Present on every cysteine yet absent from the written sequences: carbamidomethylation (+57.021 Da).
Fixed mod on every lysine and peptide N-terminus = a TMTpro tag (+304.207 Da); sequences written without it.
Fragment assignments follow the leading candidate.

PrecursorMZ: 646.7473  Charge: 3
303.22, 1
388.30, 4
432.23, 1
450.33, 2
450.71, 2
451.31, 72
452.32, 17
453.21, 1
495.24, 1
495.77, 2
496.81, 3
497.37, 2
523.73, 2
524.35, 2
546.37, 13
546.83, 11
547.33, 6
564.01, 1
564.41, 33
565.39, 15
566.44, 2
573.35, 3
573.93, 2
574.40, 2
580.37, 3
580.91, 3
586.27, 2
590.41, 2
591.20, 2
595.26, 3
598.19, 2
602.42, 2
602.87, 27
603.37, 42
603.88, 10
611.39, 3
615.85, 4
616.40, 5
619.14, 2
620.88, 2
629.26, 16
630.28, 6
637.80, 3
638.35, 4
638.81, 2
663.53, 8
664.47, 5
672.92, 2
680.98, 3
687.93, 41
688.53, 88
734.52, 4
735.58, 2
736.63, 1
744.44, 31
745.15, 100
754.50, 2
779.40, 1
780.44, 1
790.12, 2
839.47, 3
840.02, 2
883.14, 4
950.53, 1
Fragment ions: {"y1": 451.31, "y1 iso1": 452.32, "b7++": 496.81, "b8++ or y2-H2O": 546.37, "y2": 564.41, "y2 iso1": 565.39, "b9++": 602.87, "b10-H2O++": 629.26, "b10++": 638.35, "y3": 663.53, "b11++": 687.93, "y4": 734.52, "b12++": 744.44}
Suggested sequence: TAAYPLAVLAVLK
Assignment confidence: 90%
Chemical formula: C80[13C]14H158N16[15N]4O22; Calculated monoisotopic mass: 1937.2211 Da; Matched intensity: 44%; Cleavages seen: 5 of 12; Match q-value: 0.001; Source protein: Siderophore biosynthesis non-ribosomal peptide synthetase modules (KY5_7551c, A0A291QLI9); Location: 522-534; Species: Streptomyces formicae

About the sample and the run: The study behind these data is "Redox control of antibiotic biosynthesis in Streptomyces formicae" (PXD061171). The sample derives from Streptomyces formicae. Conditions of this sample: material: whole-cell biomass; medium: SFM agar; time: 5 days growth. For digestion, trypsin was used. Instrument: Orbitrap Eclipse, CID. Low-resolution MS/MS; allow 0.5 m/z on fragment masses.